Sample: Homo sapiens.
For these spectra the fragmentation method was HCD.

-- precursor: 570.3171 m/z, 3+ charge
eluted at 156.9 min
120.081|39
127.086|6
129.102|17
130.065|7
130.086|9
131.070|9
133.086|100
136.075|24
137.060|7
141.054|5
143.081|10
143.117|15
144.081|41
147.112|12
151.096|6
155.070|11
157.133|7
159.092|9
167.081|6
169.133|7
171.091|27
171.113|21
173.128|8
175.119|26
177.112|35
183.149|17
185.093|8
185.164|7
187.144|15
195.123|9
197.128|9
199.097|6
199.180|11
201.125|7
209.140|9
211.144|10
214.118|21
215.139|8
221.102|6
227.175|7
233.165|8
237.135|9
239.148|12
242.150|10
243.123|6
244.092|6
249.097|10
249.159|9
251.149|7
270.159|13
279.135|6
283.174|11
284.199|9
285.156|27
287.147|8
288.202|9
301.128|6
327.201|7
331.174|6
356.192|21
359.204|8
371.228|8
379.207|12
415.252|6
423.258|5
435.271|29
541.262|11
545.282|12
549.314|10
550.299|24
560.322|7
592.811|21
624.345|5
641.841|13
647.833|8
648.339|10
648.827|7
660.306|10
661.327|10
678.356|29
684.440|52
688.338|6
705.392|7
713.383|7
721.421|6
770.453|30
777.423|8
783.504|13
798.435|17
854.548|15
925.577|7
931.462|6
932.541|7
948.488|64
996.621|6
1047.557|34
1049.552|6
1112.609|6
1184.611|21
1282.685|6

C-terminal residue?
Arginine [R].

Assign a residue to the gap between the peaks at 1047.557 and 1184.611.
The residue mass of histidine (H) is 137.059, which matches the gap of 137.054.

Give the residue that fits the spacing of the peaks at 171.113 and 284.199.
Difference 113.086, in line with leucine or isoleucine (L/I) (residue mass 113.084).

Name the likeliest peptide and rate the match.
LGILQHVGNVQDFLR
Confidence: very strong

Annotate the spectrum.
120.081 [immonium F] | 143.117 [a2] | 171.113 [b2] | 175.119 [y1] | 284.199 [b3] | 288.202 [y2] | 379.207 [int LQH] | 435.271 [y3] | 550.299 [y4] | 592.811 [y10++] | 647.833 [y11-H2O++] | 648.339 [y11-H2O++ isotope] | 661.327 [y5-NH3] | 678.356 [y5] | 713.383 [y12++] | 777.423 [y6] | 798.435 [y14++] | 931.462 [y8-NH3] | 948.488 [y8] | 1047.557 [y9] | 1184.611 [y10]

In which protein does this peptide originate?
NudC domain-containing protein 3 (NUDCD3, Q8IVD9), residues 14 to 28.